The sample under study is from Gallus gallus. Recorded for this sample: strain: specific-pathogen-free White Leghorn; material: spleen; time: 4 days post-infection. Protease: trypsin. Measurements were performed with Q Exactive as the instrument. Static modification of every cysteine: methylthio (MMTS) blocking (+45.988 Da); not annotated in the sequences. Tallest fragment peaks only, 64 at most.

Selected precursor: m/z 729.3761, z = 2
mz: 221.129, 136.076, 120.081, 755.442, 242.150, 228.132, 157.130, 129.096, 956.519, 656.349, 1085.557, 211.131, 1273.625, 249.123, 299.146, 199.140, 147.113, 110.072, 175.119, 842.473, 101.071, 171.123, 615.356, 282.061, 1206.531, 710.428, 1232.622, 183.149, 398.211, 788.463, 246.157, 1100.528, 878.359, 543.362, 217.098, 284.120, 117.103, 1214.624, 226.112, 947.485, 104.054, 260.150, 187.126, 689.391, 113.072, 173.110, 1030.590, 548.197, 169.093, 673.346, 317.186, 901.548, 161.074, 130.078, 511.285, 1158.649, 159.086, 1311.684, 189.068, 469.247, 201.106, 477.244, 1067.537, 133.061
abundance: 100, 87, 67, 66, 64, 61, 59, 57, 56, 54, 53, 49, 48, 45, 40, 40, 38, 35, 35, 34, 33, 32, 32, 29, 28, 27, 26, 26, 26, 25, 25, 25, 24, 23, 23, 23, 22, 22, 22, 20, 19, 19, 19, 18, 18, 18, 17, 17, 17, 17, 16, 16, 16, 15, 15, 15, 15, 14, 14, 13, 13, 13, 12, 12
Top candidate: AIGMENSPDLLAAR, almost certain
Modifications: none; Molecular formula: C61H104N18O21S; Monoisotopic mass: 1456.7344 Da; Precursor error: +2.2 ppm; Cleavages seen: 9 of 13; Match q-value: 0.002; Neutral mass: 1456.738 Da
Annotated peaks:
104.054	M immonium
175.119	y1+
242.150	b3+
246.157	y2+
543.362	y5+
755.442	y7+
842.473	y8+
956.519	y9+
1085.557	y10+
1273.625	y12+